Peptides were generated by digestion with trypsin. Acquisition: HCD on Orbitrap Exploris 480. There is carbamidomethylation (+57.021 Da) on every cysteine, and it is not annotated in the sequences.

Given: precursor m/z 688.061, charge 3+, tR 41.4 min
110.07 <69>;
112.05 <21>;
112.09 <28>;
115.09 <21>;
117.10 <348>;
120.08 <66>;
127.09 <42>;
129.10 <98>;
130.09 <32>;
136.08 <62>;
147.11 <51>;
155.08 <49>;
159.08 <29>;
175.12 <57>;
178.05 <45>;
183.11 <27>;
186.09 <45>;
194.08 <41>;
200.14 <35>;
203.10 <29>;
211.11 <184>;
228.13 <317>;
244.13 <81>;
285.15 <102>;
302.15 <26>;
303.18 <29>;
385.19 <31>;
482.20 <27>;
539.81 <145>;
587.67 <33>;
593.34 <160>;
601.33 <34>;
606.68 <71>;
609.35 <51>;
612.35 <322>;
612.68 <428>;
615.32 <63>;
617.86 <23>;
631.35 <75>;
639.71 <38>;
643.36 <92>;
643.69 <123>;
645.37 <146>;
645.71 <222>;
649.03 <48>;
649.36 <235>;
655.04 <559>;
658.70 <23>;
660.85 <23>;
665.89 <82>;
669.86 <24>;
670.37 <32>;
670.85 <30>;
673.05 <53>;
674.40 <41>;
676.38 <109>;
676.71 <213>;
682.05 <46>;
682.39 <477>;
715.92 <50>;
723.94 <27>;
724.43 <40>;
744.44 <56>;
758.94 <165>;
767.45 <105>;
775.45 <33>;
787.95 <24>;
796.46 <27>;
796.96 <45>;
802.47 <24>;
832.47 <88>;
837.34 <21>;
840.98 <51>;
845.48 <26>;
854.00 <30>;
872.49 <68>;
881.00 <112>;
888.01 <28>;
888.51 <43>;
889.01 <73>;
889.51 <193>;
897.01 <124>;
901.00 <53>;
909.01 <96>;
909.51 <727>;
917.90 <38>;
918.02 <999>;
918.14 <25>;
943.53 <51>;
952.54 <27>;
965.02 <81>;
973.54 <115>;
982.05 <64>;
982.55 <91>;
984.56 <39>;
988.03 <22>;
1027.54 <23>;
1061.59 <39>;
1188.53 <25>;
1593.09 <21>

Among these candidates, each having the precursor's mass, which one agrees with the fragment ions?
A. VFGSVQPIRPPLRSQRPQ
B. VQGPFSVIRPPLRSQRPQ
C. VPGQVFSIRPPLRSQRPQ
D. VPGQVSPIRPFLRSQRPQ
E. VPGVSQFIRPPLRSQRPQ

Answer: B
Matches (b and y ions) = 8 for A, 15 for B, 9 for C, 5 for D and 8 for E.

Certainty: 0.99
Marked peaks: 112.09 (imm R-NH3), 120.08 (imm F), 127.09 (int. GP-CO), 155.08 (int. GP), 186.09 (int. QG), 200.14 (a2), 211.11 (b2-NH3), 228.13 (b2), 244.13 (y2), 285.15 (b3), 302.15 (int. GPF), 539.81 (y9++), 593.34 (y15+++), 609.35 (y10-NH3++), 612.35 (y16+++), 612.68 (y16+++ 13C), 615.32 (y5), 617.86 (y10++), 655.04 (y17+++), 665.89 (y11-NH3++), 674.40 (y11++), 682.05 (precursor-H2O+++), 682.39 (precursor-NH3+++), 723.94 (y12++), 724.43 (b13++), 758.94 (b14-H2O++), 767.45 (y13++), 832.47 (y14-NH3++), 840.98 (y14++), 881.00 (y15-NH3++), 889.51 (y15++), 909.01 (y16-H2O++), 909.51 (y16-NH3++), 918.02 (y16++), 973.54 (y17-NH3++), 982.05 (y17++), 982.55 (y17++ 13C), 984.56 (b9), 1061.59 (y9-NH3)